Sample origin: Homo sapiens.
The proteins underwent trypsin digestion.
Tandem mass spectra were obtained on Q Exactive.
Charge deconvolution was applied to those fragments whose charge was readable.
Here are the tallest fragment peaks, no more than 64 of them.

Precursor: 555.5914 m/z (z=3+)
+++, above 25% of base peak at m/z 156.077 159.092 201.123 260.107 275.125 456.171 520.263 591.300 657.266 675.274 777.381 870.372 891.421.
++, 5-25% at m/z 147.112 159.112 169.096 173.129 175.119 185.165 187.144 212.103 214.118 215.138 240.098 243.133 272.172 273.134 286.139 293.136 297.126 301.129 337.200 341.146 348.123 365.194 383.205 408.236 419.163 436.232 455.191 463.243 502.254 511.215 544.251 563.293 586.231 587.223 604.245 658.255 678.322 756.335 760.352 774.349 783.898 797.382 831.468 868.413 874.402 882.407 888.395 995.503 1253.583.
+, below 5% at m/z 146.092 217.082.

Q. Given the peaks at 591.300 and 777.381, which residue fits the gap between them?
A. Delta = 186.081; match: tryptophan (W) (residue mass 186.079).

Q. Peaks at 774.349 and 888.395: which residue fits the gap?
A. The spacing comes out at 114.046. That corresponds to asparagine (N), residue mass 114.043.

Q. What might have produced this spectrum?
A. QQTDMAVNWAGGLHH
Conf.: very strong

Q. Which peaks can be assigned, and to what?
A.
- 156.077: y1
- 293.136: y2
- 463.243: y4
- 520.263: y5
- 591.300: y6
- 777.381: y7
- 891.421: y8
- 604.245: b5
- 675.274: b6
- 774.349: b7
- 888.395: b8
- 275.125: y2-H2O
- 874.402: y8-NH3
- 760.352: y14-NH3 2+
- 240.098: b2-NH3
- 341.146: b3-NH3
- 455.191: b4-H2O
- 456.171: b4-NH3
- 586.231: b5-H2O
- 657.266: b6-H2O
- 658.255: b6-NH3
- 756.335: b7-H2O
- 870.372: b8-H2O
- 214.118: internal VN
- 217.082: internal TD
- 273.134: internal NW-CO
- 301.129: internal NW
- 348.123: internal TDM
- 365.194: internal GGLH
- 419.163: internal TDMA
- 159.092: Imm-W

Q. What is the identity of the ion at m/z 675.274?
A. The peak at m/z 675.274 comes from b6, that is, the first 6 residues (QQTDMA), charge 1+.

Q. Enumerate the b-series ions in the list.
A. b5, b6, b7 and b8.